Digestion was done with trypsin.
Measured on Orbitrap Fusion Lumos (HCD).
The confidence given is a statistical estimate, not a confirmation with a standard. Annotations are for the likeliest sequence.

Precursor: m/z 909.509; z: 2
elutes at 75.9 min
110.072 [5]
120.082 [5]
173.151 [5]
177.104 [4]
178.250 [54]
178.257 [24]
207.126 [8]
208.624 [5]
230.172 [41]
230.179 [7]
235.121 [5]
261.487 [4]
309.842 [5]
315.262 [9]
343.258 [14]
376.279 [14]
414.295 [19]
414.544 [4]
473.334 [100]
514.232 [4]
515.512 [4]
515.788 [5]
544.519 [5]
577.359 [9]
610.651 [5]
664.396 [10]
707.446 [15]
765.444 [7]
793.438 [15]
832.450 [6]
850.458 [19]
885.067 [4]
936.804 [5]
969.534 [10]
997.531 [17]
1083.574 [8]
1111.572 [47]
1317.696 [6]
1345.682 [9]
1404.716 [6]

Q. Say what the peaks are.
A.
376.279 y1 +K(+229.16)
473.334 y2 +P
707.446 y4 +PH
1404.716 y10
343.258 b1 +(+229.16)-L
414.295 b2 +A
577.359 b3 +Y
664.396 b4 +S
793.438 b5 +E
850.458 b6 +G
997.531 b7 +F
1111.572 b8 +N
1345.682 b10 +PH
832.450 b6-18
315.262 a1
765.444 a5
969.534 a7
1083.574 a8
1317.696 a10
207.126 int. PH-28
235.121 int. PH
110.072 imm. H
120.082 imm. F
230.172 cleaved tag

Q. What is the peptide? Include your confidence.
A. (+229.16)-LAYSEGFNPHPK(+229.16) (prob. 99%)